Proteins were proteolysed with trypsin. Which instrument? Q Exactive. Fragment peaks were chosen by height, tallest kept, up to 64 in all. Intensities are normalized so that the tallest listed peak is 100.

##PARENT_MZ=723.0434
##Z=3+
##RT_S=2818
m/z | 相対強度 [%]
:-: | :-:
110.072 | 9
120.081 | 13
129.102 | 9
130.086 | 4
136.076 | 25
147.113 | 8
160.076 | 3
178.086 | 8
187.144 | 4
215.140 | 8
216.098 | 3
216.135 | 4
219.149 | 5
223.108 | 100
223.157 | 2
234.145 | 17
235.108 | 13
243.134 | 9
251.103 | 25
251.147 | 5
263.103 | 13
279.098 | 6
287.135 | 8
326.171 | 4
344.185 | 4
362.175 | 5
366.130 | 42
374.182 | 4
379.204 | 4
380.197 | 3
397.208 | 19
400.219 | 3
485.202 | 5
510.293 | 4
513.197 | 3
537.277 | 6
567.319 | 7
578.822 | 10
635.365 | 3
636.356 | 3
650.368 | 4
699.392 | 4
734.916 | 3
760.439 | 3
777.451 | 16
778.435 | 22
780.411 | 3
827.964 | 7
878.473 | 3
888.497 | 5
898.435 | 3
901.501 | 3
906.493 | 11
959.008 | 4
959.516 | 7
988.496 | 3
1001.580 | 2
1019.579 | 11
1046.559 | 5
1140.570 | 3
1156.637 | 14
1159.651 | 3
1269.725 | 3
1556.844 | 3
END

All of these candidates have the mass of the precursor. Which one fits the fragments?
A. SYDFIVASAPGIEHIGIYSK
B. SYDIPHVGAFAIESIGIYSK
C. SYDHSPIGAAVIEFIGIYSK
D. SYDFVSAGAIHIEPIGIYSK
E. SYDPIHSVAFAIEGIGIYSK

SYDFVSAGAIHIEPIGIYSK, labeled D. Tally of matched b and y ions: 11 for A, 9 for B, 9 for C, 21 for D and 9 for E.

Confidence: very high, 99%
Marked peaks: 147.113 = y1, 234.145 = y2, 397.208 = y3, 510.293 = y4, 567.319 = y5, 777.451 = y7, 906.493 = y8, 1019.579 = y9, 1156.637 = y10, 578.822 = y10^2, 1269.725 = y11, 635.365 = y11^2, 699.392 = y13^2, 734.916 = y14^2, 778.435 = y15^2, 827.964 = y16^2, 901.501 = y17^2, 959.008 = y18^2, 251.103 = b2, 366.130 = b3, 513.197 = b4, 129.102 = y1-H2O, 130.086 = y1-NH3, 216.135 = y2-H2O, 223.108 = a2, 485.202 = a4, 215.140 = int. IE-CO, 216.098 = int. SAG, 235.108 = int. DF-CO, 243.134 = int. IE, 263.103 = int. DF, 279.098 = int. YD, 287.135 = int. SAGA, 110.072 = H immonium, 120.081 = F immonium, 136.076 = Y immonium, 959.516 = y18^2 iso1